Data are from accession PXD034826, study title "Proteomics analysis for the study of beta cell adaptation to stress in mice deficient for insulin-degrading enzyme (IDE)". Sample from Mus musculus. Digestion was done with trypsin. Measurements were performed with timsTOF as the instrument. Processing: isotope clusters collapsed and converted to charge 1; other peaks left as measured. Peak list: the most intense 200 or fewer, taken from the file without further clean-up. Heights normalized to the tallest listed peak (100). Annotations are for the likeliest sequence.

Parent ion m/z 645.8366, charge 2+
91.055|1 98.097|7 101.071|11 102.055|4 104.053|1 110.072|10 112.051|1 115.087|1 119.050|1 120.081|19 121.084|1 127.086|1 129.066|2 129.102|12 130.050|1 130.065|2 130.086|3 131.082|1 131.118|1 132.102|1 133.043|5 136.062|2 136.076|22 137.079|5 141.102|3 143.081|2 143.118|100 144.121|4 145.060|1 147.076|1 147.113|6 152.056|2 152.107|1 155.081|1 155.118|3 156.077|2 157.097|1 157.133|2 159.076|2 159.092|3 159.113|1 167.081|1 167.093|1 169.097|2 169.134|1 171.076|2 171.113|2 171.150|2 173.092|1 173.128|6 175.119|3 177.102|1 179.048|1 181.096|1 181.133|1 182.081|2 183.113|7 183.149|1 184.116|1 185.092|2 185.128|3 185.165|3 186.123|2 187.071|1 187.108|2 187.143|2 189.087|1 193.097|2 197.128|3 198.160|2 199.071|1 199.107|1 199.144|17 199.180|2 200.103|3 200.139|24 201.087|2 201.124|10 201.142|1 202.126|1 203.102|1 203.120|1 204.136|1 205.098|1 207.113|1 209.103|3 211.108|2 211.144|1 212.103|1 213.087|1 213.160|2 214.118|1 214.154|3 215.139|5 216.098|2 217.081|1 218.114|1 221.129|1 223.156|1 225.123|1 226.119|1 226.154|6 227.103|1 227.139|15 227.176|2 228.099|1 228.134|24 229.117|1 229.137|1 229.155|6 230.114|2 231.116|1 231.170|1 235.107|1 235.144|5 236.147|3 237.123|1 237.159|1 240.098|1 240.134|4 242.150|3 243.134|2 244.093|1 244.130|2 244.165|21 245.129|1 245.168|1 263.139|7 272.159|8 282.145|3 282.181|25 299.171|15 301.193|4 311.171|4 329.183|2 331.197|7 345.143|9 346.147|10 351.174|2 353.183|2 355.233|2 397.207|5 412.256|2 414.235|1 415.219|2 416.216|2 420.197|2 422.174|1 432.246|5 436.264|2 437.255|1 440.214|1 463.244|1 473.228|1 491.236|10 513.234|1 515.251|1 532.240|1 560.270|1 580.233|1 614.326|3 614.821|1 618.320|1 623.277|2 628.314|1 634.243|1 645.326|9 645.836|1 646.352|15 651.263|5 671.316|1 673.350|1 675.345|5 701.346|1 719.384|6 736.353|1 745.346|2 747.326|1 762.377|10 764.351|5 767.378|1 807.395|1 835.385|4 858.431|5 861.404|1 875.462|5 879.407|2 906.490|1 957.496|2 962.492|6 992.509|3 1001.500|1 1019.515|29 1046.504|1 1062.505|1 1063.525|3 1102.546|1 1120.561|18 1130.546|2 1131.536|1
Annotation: 129.102 -> y1-18, 130.086 -> y1-17, 143.118 -> a1, 144.121 -> a1 isotope, 147.113 -> y1, 159.092 -> imm(W), 171.113 -> b1, 226.154 -> y2-18, 227.139 -> y2-17, 244.165 -> y2, 245.168 -> y2 isotope, 272.159 -> b2, 311.171 -> b3-18, 329.183 -> b3, 331.197 -> y3, 414.235 -> y4-18, 415.219 -> y4-17, 416.216 -> b4, 432.246 -> y4, 618.320 -> y5, 645.836 -> parent^2, 673.350 -> b7, 675.345 -> y6, 745.346 -> y7-17, 762.377 -> y7, 858.431 -> y8-17, 875.462 -> y8, 962.492 -> y9, 1001.500 -> y10-18, 1019.515 -> y10, 1102.546 -> y11-18, 1120.561 -> y11
Peptide: (+57.02)-LTGSLSGWTSPK
Match confidence: high
Next best: n/a
Mods: carbamidomethylation on the N-terminus
Elemental formula: C57H91N15O19
Calculated monoisotopic mass: 1289.6616 Da
Bond coverage: 11 of 11
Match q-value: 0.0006
Protein: Aconitate hydratase, mitochondrial (Aco2, Q99KI0)
Protein's organism: Mus musculus
Observed mass: 1289.659 Da